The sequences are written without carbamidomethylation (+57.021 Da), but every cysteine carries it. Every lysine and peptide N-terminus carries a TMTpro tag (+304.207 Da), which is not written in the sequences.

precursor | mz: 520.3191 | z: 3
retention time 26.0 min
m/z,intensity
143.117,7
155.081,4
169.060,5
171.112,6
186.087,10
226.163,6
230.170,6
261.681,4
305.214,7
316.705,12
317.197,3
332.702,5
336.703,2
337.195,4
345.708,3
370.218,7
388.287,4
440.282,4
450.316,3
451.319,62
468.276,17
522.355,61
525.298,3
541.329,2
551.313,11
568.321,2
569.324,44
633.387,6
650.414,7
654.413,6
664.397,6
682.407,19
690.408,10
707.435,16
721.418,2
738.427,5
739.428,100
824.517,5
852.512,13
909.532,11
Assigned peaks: y1+ +K (451.319), y1++ (226.163), y2+ +A (522.355), y2++ (261.681), y3+ +Q (650.414), y4+ +G (707.435), b1+ +Y (468.276), b2+ +T (569.324), b3+ +I (682.407), b4+ +G (739.428), b5+ +L (852.512), b6+ +G (909.532), y3-NH3+ (633.387), y3-NH3++ (317.197), y4-NH3+ (690.408), y4-NH3++ (345.708), b2-H2O+ (551.313), b3-H2O+ (664.397), b4-H2O+ (721.418), a1+ (440.282), a2+ (541.329), a3+ (654.413), a5+ (824.517), internal IG-CO (143.117), internal IG (171.112), internal GQ (186.087), whole tag (305.214)
Ranking: {"YTIGLGQAK": "high"}
Modifications: only the fixed ones
Formula: C59[13C]14H121N13[15N]4O19
Monoisotopic mass: 1557.9376 Da
Precursor mass error: -1.3 ppm
Share of listed intensity explained: 88%
Backbone bonds with an ion: 8 of 8
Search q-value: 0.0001
From protein: Hydroxymethylglutaryl-CoA synthase, cytoplasmic (HMGCS1, Q01581)
Position in protein: 47-55
Species: Homo sapiens
Precursor neutral mass: 1557.935 Da

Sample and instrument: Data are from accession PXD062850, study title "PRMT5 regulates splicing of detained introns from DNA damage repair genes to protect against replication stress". Sample: Homo sapiens. Experimental condition: material: Merkel cell carcinoma cells. Enzyme: trypsin. MS/MS on Orbitrap Eclipse, fragmentation by HCD.